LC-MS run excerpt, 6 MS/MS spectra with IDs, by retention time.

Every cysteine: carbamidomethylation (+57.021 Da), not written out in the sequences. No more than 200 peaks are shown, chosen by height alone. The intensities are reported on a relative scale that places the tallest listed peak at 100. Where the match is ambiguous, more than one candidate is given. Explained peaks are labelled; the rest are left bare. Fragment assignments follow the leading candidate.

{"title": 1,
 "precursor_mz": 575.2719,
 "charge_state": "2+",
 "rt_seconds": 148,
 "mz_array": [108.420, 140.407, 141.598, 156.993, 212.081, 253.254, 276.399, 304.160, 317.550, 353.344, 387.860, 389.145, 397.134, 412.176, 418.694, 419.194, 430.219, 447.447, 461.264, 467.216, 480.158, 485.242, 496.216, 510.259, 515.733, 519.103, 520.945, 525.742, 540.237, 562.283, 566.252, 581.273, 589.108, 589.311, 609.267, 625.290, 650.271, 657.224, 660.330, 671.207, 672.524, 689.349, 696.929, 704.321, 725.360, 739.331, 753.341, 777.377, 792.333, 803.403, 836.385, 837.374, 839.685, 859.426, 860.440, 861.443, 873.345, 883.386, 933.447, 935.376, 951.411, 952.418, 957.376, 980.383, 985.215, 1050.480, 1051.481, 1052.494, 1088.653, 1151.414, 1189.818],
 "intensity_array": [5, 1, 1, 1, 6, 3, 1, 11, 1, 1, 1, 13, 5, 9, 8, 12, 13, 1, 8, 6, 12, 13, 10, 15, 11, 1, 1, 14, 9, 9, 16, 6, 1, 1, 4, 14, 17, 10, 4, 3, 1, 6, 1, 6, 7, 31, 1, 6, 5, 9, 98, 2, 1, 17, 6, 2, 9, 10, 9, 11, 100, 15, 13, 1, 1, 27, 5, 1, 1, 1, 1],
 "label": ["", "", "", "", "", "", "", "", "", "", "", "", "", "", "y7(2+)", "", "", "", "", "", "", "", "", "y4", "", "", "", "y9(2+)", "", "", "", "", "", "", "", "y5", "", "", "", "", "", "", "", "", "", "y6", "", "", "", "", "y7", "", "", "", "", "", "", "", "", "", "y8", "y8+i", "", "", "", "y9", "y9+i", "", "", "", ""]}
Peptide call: VVDPNDPEHK
Confidence in the match: firm
Mods: none | Bonds covered: 6 of 9 | From protein: HIG1 domain-containing protein (PDIGIT_LOCUS3996, A0A9W4XGN4) | Location: 185-194

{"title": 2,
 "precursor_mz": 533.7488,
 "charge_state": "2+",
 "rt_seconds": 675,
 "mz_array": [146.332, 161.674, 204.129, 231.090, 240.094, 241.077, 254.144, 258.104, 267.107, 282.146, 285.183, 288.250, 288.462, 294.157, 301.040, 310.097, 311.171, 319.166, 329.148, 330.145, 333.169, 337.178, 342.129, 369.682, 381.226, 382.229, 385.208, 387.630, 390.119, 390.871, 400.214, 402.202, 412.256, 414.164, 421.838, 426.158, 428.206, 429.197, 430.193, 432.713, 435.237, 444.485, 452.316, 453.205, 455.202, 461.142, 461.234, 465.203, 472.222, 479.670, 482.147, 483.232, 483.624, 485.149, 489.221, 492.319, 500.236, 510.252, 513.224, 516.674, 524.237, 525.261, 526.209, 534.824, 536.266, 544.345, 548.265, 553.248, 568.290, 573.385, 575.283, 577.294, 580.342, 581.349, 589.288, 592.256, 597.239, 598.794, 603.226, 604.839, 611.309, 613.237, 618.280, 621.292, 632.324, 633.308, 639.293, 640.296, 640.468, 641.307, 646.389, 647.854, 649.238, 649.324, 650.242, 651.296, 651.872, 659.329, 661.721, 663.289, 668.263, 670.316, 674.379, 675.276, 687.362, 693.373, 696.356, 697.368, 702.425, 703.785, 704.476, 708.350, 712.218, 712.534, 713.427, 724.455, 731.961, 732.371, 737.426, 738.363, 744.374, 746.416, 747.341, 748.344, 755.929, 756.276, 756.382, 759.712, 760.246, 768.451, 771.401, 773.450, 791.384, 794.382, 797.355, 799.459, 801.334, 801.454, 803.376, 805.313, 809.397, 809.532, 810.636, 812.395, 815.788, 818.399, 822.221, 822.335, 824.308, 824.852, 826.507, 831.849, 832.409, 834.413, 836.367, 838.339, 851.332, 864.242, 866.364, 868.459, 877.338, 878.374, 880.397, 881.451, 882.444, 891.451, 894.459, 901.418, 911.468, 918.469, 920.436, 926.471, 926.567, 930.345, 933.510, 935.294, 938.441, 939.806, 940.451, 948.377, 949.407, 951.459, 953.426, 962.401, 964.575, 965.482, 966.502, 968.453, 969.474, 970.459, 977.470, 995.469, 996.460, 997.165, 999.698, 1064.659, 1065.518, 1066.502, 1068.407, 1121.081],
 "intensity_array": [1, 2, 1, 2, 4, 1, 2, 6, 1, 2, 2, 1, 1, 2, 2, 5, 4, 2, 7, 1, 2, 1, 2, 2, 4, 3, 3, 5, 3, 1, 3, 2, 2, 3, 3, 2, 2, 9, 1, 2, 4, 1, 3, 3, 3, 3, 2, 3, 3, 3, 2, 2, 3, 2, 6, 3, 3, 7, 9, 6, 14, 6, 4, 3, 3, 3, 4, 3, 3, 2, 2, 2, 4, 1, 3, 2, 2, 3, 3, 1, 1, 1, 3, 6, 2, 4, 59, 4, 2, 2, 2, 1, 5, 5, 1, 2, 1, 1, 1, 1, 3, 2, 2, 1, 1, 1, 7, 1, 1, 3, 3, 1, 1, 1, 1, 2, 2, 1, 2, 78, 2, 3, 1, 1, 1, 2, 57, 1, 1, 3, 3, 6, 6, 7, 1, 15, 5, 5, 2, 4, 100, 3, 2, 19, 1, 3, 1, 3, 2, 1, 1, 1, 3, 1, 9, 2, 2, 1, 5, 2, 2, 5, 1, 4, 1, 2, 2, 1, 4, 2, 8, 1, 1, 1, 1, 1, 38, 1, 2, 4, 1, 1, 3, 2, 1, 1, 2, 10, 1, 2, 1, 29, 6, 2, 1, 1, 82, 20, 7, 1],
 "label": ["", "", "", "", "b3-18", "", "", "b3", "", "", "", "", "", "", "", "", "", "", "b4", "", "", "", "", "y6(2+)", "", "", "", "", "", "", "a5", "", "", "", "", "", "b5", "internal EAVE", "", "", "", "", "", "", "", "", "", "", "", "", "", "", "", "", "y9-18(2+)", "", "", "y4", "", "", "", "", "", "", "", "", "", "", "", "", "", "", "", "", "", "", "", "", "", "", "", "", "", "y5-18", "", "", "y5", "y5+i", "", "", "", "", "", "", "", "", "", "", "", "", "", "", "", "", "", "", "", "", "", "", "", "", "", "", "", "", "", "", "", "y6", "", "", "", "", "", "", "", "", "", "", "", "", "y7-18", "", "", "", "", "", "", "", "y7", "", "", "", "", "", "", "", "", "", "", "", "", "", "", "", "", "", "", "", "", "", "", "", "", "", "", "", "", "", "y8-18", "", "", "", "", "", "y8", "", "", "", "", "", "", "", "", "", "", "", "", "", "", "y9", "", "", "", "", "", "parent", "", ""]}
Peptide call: AGEAVEEAYK
Confidence in the match: firm
Mods: none | Bonds covered: 6 of 9 | From protein: RNA cytidine acetyltransferase (NAT10, A0A9W4U557) | Location: 1042-1051

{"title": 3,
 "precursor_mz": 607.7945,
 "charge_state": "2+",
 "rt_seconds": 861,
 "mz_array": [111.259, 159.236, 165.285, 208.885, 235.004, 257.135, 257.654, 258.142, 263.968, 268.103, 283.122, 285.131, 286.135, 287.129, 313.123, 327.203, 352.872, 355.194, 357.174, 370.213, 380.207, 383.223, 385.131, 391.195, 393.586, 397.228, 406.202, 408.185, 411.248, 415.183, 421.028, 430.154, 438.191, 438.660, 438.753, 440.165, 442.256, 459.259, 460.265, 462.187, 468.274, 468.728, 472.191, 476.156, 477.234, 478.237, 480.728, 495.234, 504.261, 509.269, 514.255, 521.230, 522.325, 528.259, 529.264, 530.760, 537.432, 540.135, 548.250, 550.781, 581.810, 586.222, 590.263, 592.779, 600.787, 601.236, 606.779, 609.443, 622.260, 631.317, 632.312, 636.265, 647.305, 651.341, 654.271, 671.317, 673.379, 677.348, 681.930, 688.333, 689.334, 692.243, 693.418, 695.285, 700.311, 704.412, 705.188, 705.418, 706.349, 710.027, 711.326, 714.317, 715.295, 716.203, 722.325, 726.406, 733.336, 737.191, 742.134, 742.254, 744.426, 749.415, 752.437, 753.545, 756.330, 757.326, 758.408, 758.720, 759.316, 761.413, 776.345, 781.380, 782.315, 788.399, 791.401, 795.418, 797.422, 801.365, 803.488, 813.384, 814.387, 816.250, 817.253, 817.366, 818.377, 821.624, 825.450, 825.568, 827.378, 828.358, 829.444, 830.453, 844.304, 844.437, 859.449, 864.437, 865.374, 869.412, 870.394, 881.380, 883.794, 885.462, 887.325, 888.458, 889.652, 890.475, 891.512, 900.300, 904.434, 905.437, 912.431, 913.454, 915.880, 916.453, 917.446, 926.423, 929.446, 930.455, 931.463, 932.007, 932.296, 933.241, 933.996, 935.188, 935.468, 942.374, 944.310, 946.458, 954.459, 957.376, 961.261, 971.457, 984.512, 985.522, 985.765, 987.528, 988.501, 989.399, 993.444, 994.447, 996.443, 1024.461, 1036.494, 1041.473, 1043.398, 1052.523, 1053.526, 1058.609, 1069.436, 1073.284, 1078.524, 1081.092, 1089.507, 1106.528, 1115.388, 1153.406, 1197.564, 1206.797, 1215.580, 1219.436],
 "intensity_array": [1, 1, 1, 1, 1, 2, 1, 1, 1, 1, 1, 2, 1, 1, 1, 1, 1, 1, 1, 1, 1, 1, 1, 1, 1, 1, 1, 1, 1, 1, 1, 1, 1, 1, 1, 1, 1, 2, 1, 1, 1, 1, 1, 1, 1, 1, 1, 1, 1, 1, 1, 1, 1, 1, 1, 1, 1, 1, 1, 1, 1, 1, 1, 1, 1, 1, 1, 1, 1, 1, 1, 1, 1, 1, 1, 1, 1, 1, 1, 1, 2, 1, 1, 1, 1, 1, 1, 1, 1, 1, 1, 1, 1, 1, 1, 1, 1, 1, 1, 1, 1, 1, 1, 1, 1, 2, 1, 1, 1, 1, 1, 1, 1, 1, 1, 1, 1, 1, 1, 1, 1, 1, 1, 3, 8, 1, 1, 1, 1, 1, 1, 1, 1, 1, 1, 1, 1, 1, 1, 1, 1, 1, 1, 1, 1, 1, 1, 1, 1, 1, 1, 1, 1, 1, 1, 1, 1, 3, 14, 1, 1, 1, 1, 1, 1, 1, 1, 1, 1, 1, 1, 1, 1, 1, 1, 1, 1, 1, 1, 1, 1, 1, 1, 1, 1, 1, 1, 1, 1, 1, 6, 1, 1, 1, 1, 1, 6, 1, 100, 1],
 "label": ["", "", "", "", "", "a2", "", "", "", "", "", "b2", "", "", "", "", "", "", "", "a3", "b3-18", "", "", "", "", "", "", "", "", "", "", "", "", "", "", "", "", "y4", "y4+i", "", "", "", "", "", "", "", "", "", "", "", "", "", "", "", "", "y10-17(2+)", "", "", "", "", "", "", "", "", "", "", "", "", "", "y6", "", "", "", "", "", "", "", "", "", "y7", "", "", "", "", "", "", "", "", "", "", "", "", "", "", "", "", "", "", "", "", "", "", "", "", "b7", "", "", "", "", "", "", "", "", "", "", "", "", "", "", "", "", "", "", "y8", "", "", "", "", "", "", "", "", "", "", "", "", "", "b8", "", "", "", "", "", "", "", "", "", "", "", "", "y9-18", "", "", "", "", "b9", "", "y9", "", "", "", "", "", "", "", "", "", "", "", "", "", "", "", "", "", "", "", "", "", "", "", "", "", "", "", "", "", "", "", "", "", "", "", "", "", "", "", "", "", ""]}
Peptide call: HFIEGGDLGNR
Confidence in the match: good
Mods: none | Bonds covered: 7 of 10 | From protein: 60S ribosomal protein L7 (PDIGIT_LOCUS3880, A0A9W4U888) | Location: 252-262

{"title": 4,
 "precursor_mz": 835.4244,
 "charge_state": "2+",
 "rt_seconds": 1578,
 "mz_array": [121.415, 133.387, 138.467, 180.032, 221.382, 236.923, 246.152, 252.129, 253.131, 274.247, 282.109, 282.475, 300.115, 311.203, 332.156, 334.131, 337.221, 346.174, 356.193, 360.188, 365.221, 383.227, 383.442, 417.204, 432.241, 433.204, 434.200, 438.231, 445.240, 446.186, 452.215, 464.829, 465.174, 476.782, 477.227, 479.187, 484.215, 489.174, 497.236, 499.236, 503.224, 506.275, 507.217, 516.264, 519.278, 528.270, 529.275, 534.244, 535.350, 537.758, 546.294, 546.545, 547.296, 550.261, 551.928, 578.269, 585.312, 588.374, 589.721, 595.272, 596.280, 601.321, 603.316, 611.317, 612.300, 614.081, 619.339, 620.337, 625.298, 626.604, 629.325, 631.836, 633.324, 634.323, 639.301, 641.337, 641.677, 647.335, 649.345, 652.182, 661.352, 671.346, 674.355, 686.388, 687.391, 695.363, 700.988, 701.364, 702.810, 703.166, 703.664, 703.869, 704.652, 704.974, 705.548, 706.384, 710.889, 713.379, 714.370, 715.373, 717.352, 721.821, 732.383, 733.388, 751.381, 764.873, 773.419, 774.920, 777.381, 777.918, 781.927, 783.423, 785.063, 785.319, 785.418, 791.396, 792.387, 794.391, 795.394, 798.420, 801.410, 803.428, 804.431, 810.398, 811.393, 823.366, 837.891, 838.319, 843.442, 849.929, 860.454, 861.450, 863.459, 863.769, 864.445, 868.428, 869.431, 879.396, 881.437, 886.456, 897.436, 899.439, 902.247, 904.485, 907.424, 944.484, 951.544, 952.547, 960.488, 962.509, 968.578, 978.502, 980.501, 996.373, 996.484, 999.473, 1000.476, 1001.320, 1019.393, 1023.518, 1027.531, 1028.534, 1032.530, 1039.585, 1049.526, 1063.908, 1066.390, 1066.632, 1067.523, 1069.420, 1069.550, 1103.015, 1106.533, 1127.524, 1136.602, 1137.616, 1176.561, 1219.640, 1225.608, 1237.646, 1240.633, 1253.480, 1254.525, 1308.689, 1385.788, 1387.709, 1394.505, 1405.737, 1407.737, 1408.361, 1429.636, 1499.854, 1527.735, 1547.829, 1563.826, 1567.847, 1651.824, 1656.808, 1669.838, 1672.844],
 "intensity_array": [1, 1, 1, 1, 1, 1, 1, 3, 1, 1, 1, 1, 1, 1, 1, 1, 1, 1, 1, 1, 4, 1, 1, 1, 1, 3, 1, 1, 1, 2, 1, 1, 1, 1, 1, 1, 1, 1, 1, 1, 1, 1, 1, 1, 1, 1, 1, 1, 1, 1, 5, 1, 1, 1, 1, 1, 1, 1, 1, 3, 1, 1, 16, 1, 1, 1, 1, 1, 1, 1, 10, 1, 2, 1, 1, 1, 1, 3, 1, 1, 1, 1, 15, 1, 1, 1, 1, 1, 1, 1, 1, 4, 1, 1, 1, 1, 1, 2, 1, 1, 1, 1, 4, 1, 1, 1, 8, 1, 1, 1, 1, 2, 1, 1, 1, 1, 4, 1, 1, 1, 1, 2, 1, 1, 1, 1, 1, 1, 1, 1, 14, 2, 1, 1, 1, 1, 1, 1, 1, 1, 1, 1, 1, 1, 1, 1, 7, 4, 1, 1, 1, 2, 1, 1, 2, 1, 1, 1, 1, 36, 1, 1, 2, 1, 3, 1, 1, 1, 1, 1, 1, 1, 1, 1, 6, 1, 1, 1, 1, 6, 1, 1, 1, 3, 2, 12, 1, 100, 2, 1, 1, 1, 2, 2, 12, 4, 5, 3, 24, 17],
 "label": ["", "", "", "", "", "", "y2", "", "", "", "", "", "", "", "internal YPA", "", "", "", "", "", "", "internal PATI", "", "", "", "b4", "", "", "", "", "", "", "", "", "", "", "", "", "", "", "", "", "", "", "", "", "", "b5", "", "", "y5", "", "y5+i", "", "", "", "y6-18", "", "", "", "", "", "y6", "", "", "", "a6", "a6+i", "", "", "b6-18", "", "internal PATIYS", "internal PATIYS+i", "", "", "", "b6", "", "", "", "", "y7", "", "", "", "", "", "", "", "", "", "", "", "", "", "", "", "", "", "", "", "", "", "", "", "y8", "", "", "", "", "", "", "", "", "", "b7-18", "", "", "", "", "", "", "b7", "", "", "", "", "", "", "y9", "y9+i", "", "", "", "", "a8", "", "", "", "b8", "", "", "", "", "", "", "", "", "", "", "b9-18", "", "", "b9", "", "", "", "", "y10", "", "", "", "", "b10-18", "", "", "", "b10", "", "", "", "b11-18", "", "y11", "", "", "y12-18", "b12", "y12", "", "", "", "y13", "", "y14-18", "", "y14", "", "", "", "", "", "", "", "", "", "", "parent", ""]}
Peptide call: TYPATIYSVAGTQAAR
Confidence in the match: firm
Mods: none | Bonds covered: 12 of 15 | From protein: Glutamate-rich WD repeat-containing protein 1 (PDIGIT_LOCUS14120, A0A9W4UV53) | Location: 124-139

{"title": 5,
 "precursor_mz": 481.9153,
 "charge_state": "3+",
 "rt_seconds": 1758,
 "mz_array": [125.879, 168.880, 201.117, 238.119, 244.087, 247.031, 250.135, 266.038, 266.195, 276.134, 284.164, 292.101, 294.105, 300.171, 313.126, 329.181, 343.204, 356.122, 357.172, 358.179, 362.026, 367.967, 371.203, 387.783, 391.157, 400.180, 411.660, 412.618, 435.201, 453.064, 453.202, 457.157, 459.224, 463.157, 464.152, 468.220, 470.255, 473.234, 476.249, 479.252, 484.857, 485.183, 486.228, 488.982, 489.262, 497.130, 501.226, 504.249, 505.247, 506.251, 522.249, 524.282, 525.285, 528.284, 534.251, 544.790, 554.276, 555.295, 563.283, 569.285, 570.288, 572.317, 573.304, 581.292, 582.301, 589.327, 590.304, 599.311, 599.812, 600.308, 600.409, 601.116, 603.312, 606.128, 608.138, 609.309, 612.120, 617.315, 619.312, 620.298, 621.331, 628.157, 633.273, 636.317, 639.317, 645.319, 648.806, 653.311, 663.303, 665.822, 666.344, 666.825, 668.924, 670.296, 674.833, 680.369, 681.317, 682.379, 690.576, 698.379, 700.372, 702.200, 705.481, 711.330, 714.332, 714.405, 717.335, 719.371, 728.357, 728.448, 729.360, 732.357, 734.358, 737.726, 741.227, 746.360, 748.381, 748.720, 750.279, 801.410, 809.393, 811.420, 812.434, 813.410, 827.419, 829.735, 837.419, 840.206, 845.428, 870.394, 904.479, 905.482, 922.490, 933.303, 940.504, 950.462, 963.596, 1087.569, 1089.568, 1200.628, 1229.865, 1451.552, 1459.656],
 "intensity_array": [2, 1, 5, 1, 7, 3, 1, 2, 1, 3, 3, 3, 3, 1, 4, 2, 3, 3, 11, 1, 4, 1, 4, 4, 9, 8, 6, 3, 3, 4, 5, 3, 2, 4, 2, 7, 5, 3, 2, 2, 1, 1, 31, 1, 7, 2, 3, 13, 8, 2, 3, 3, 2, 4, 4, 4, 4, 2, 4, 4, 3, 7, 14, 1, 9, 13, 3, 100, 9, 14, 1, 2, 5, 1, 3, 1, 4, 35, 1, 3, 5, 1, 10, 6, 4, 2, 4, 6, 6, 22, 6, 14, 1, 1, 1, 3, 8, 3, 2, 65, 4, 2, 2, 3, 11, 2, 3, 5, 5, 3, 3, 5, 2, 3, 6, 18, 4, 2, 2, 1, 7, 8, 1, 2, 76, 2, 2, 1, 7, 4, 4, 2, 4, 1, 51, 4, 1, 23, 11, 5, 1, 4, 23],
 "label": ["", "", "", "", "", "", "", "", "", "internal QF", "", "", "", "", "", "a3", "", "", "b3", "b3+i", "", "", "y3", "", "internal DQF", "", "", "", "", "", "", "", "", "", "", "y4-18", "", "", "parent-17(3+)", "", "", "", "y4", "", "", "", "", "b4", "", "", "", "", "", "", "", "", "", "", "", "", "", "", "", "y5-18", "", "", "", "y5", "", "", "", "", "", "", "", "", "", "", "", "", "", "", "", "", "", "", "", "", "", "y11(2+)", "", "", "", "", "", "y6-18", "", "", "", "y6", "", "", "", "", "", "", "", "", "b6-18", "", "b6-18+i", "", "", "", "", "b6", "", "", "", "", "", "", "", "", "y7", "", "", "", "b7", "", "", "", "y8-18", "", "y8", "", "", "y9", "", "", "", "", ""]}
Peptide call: LDQFIEVIDSHK
Confidence in the match: firm
Mods: none | Bonds covered: 8 of 11 | From protein: Hsp90 chaperone protein kinase-targeting subunit (PDIGIT_LOCUS14216, A0A9W4XRK5) | Location: 153-164

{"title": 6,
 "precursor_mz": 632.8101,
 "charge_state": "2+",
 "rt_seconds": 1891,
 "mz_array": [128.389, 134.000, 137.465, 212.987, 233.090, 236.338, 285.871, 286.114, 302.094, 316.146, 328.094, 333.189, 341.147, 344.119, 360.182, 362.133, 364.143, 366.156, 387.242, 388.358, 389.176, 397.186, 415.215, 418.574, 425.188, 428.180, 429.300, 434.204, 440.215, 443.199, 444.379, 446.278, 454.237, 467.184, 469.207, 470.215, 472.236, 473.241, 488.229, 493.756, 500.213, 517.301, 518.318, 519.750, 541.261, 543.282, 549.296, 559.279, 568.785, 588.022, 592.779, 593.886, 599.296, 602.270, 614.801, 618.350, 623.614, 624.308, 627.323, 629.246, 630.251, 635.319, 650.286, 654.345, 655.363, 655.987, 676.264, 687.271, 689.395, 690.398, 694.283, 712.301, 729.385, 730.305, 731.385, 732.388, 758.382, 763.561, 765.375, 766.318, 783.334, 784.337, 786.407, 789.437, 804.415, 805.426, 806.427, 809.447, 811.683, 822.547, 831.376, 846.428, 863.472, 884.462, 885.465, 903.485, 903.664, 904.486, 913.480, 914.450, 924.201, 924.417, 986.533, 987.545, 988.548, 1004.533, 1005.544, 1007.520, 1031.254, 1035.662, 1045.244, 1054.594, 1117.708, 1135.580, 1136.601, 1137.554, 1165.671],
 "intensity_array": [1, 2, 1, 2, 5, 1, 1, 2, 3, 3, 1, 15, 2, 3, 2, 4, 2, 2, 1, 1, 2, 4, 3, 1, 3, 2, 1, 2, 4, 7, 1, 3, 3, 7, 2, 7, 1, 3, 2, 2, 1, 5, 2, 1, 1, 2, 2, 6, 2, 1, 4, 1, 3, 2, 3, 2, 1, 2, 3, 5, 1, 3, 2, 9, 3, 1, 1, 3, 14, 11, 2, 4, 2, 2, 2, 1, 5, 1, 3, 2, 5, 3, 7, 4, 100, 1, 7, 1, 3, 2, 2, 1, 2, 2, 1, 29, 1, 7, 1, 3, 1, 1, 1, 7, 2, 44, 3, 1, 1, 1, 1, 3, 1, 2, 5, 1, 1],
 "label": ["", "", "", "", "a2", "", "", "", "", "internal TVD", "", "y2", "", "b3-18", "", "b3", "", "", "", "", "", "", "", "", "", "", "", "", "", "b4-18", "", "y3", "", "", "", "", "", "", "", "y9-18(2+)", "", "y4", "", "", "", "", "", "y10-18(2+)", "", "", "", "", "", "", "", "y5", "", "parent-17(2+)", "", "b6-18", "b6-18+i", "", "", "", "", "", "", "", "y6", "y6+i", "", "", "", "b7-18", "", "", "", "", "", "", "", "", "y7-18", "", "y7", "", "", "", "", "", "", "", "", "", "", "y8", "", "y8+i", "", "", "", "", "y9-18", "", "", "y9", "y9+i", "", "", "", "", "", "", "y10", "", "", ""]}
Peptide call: EMTVDATAIWK
Confidence in the match: firm
Mods: none | Bonds covered: 9 of 10

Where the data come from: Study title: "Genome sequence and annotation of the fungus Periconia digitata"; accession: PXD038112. Sample from Periconia digitata. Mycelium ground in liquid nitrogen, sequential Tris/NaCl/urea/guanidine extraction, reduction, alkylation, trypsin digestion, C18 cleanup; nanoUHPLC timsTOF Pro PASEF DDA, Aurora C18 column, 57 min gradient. Sample conditions: strain: Y3 (CNCM I-4278); material: mycelium. Peptides were generated by digestion with trypsin. These spectra were measured on timsTOF Pro.